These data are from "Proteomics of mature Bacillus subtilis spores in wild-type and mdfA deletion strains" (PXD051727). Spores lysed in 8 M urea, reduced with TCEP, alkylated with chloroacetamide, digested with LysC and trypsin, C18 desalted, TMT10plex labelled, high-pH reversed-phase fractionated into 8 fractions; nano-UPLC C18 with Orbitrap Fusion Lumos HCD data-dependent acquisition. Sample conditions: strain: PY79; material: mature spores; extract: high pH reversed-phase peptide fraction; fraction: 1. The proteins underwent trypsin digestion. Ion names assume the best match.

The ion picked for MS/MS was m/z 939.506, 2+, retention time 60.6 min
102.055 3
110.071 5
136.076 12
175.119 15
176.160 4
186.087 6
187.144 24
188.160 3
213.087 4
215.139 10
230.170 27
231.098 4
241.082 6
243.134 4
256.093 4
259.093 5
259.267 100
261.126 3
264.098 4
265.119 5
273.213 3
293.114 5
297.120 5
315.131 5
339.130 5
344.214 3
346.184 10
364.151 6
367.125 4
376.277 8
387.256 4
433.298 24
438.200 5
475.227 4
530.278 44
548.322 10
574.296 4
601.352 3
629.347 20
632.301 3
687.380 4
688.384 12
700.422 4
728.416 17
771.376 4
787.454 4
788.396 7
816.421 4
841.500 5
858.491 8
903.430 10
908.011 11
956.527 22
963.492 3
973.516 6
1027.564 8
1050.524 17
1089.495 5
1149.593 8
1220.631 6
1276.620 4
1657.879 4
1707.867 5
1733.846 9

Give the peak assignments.
376.277 [y1] | 433.298 [y2] | 548.322 [y3] | 344.214 [b2] | 530.278 [b4] | 629.347 [b5] | 728.416 [b6] | 841.500 [b7] | 956.527 [b8] | 1027.564 [b9] | 688.384 [y5-CH4SO] | 787.454 [y6-CH4SO] | 858.491 [y7-CH4SO] | 973.516 [y8-CH4SO] | 387.256 [a3] | 601.352 [a5] | 700.422 [a6] | 230.170 [intact tag]

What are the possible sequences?
1. [TMT6plex]-GGADVVIDAVGM[Oxidation]DGK[TMT6plex] (0.99)

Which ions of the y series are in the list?
y1, y2 and y3.

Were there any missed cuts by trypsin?
No.

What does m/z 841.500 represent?
m/z 841.500 corresponds to b7, i.e. the first 7 residues (GGADVVI), charge 1+.

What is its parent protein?
Uncharacterized zinc-type alcohol dehydrogenase-like protein AdhB (adhB, O06012), residues 246 to 260.